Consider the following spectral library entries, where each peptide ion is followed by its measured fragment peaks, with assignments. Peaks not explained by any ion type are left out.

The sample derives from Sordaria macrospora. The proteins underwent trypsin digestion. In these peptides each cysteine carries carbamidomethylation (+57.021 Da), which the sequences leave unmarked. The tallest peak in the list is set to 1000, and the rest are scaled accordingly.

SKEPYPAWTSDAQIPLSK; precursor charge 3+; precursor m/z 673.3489
444.281 1000 y4+
159.091 395 imm. W
958.527 326 y9+
773.382 238 b7+
871.486 201 y8+
605.294 194 b5+
756.468 187 y7+
234.145 179 y2+
1059.566 167 y10+
557.362 140 y5+
216.134 136 b2+
345.176 134 b3+
959.475 116 b8+
685.420 84 y6+
261.124 79 internal-PY
233.128 79 internal-PY-CO
200.102 68 internal-AQ
429.211 64 internal-PYPA
169.096 61 internal-PA
147.113 55 y1+
227.101 49 internal-EP
183.148 46 internal-IP-CO
298.176 42 internal-PLS
327.166 39 b3-H2O+
587.282 39 b5-H2O+
1245.640 36 y11+
668.400 35 y6-NH3+
426.272 34 y4-H2O+
211.143 33 internal-IP
Assignment confidence: 99%

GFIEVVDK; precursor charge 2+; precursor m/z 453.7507
177.102 1000 a2+
86.097 676 imm. L/I
120.081 521 imm. F
589.319 390 y5+
702.403 369 y6+
262.139 280 y2+
460.276 273 y4+
205.097 259 b2+
361.208 238 y3+
243.134 220 internal-IE
342.202 136 internal-IEV
147.113 117 y1+
571.310 114 y5-H2O+
72.081 87 imm. V
129.102 79 y1-H2O+
215.139 77 internal-IE-CO
229.118 63 internal-EV
84.081 50 imm. K-NH3
233.165 47 internal-FI-CO
130.087 38 y1-NH3+
318.181 31 b3+
314.170 31 internal-VVD
443.214 27 internal-EVVD
351.705 27 y6++
201.123 24 internal-EV-CO
88.040 18 imm. D
343.196 15 y3-H2O+
328.187 12 internal-EVV
261.160 11 internal-FI
Assignment confidence: 99%

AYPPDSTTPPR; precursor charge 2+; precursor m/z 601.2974
484.246 1000 y9++
870.433 284 y8+
435.720 139 y8++
967.479 133 y9+
207.113 114 a2+
658.349 97 y6+
773.381 70 y7+
136.075 70 imm. Y
235.107 46 b2+
369.224 42 y3+
213.087 32 internal-PD
470.272 26 y4+
426.713 24 y8-H2O++
175.119 21 y1+
475.239 21 y9-H2O++
352.197 20 y3-NH3+
310.140 20 internal-PPD
571.320 17 y5+
Assignment confidence: 99%

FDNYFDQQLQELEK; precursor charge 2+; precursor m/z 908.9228
1277.635 1000 y10+
377.145 948 b3+
1130.564 899 y9+
759.425 580 y6+
263.102 538 b2+
512.214 526 a4+
646.339 442 y5+
518.281 416 y4+
998.521 402 y8-NH3+
389.240 368 y3+
250.118 364 internal-NY-CO
147.112 296 y1+
276.155 283 y2+
540.208 276 b4+
136.076 258 imm. Y
887.487 254 y7+
258.145 250 y2-H2O+
1015.530 240 y8+
629.318 236 y5-NH3+
1260.609 208 y10-NH3+
235.107 197 a2+
230.077 182 internal-DN
870.454 181 y7-NH3+
278.112 159 internal-NY
1113.534 158 y9-NH3+
393.138 137 internal-DNY
130.086 132 y1-NH3+
129.102 129 y1-H2O+
500.265 103 y4-H2O+
628.325 94 y5-H2O+
242.149 90 internal-QL
353.182 86 internal-LQE-H2O
523.186 82 b4-NH3+
687.277 60 b5+
425.180 56 internal-NYF
371.192 55 internal-LQE
244.091 54 internal-DQ
Assignment confidence: 99%